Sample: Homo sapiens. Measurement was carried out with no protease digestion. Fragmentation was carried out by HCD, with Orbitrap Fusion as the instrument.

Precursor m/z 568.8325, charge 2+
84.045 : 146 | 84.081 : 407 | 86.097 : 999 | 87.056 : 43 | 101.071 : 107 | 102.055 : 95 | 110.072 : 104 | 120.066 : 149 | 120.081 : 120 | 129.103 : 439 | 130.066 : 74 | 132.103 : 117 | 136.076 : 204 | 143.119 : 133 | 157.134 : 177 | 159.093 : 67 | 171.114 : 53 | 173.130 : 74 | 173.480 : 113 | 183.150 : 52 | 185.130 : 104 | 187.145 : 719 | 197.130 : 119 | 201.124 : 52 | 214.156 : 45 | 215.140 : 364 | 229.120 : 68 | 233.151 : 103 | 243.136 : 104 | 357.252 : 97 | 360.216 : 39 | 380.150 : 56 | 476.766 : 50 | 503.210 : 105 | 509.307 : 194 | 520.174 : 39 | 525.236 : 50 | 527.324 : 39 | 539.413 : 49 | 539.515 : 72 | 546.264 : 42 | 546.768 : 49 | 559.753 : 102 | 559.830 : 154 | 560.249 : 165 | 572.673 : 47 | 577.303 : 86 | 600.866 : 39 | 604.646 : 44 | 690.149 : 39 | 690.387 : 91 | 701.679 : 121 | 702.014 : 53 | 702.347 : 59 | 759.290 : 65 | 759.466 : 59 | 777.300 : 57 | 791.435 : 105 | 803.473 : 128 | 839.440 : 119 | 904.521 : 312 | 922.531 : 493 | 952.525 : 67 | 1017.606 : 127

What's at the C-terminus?
Threonine, written T.

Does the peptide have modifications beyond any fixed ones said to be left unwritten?
Negative.

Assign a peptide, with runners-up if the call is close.
TLYDKGLLLT [highly likely]

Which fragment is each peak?
84.081 imm K-NH3, 86.097 imm L/I, 102.055 y1-H2O, 120.066 y1, 136.076 imm Y, 143.119 int(GL-CO), 171.114 int(GL), 187.145 a2, 197.130 b2-H2O, 215.140 b2, 233.151 y2, 509.307 b9^2, 559.830 precursor-H2O^2, 759.466 y7, 791.435 b7, 904.521 b8, 922.531 y8, 1017.606 b9